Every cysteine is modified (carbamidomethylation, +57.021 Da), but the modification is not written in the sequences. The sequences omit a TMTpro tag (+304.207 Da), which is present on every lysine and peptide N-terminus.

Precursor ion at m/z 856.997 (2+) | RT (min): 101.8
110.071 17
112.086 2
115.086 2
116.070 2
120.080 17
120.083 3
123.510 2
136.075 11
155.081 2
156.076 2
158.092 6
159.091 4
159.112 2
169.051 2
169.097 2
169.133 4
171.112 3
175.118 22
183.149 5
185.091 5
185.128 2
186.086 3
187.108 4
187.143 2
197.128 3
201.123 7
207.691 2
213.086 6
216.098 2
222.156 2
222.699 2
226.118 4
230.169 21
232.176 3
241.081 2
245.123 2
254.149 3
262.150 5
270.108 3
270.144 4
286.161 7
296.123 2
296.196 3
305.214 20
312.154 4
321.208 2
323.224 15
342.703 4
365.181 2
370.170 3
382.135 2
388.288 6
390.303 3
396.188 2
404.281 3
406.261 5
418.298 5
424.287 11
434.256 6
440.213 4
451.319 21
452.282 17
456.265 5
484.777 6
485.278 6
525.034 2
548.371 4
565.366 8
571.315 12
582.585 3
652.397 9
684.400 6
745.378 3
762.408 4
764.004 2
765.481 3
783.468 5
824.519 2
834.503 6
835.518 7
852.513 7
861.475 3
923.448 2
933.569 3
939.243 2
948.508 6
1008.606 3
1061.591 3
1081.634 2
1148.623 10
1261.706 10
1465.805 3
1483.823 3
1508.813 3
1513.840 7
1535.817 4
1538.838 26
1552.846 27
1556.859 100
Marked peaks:
175.118	y1 +R
262.150	y2 +S
762.408	y7
861.475	y8 +V
948.508	y9 +S
1061.591	y10 +L
1148.623	y11 +S
1261.706	y12 +L
452.282	b1 +F
565.366	b2 +L
652.397	b3 +S
765.481	b4 +L
852.513	b5 +S
1008.606	b7 +VG
158.092	y1-NH3
245.123	y2-NH3
745.378	y7-NH3
834.503	b5-H2O
933.569	b6-H2O
424.287	a1
824.519	a5
112.086	R-NH3 immonium
120.080	F immonium
305.214	cleaved tag
Proposed sequence: FLSLSVGQTTLSR [99%]
Mods: only the fixed ones
Calculated monoisotopic mass: 1711.9793 Da
Explained intensity: 28%
Bond coverage: 9 of 12
From protein: Mini-chromosome maintenance complex-binding protein (Mcmbp, Q8R3C0)
Residues: 602-614
Precursor neutral mass: 1711.979 Da
Order not fixed by the main ion series: Q8-L11
Further peaks fit a co-eluting peptide: EHLVQGLLPDVQVPTSVK/3 at m/z 856.51, with y1 451.319, b2 571.315, b3 684.400, b4 783.468, y5 835.518, b7 1081.634

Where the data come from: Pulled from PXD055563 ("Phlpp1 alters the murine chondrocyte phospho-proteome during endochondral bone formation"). Material from Mus musculus was analysed. Recorded for this sample: material: chondrocytes; extract: total protein (unenriched); fraction: 11. The sample was digested using trypsin. Analysis was carried out on Orbitrap Fusion Lumos.